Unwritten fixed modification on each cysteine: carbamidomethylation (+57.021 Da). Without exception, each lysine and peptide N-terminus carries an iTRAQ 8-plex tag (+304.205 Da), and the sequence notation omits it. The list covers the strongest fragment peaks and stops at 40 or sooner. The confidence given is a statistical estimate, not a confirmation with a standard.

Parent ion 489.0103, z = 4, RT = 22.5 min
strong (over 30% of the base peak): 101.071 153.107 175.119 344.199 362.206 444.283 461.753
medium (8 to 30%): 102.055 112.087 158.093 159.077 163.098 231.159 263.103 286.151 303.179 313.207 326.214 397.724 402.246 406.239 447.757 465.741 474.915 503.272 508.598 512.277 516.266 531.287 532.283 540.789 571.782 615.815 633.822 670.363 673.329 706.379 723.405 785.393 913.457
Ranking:
#1 RFDAQTGADREVQR	very strong, 99%
Chemical formula: C74[13C]7H133N28[15N]O27; Theoretical neutral mass: 1952.0131 Da; Explained intensity: 80%; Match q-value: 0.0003; Precursor neutral mass: 1952.012 Da
Ion assignments:
imm(Q)	101.07
imm(E)	102.06
imm(R-NH3)	112.09
y1-NH3	158.09
int TG	159.08
y1	175.12
b1²⁺	231.16
int FD	263.10
y2-NH3	286.15
y2	303.18
y5²⁺	344.20
b3²⁺	362.21
b4²⁺	397.72
y3	402.25
b5²⁺	461.75
y8²⁺	465.74
b10³⁺	474.92
b6-H2O²⁺	503.27
b6²⁺	512.28
y9²⁺	516.27
y4	531.29
b7-NH3²⁺	532.28
b7²⁺	540.79
y10-NH3²⁺	571.78
y11²⁺	615.82
b9²⁺	633.82
y5-NH3	670.36
y12²⁺	673.33
b3-NH3	706.38
b3	723.41
y6-NH3	785.39
y8-NH3	913.46

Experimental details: Taxon: Capra hircus. Recorded for this sample: strain: Anhui white goat; material: ovary; itraq mix: prepubertal and pubertal ovaries. Enzyme used for proteolysis: trypsin. Acquired on Q Exactive HF.